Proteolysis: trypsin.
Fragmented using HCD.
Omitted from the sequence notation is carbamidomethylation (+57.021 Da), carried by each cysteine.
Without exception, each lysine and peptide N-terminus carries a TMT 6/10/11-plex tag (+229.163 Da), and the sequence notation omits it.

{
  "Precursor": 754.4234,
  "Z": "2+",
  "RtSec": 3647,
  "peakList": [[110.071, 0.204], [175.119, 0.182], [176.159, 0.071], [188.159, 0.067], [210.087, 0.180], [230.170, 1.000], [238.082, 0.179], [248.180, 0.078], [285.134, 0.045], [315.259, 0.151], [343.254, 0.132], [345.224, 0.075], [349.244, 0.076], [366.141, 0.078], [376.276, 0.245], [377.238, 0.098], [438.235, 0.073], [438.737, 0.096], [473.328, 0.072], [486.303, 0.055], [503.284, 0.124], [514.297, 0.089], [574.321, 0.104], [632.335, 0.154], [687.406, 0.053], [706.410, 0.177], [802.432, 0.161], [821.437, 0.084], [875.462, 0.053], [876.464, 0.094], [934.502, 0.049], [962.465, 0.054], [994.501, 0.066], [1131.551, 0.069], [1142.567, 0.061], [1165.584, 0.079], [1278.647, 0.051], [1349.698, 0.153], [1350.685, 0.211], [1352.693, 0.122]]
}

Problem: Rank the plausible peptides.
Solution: {"ICALDCGLK": 0.99}

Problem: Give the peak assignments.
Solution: {"cleaved tag": 230.170, "a1": 315.259, "b1": 343.254, "y1": 376.276, "b2": 503.284, "b3": 574.321, "b4": 687.406, "y4": 706.410, "b5": 802.432, "y5": 821.437, "b6": 962.465, "y8": 1165.584}

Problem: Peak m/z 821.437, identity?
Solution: Ion: y5. m/z: 821.437. Corresponds to the last 5 residues (DCGLK), charge 1+.

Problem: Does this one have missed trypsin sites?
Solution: None were missed.

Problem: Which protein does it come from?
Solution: Multifunctional protein CAD (Cad, B2RQC6, Mus musculus), residues 178 to 186.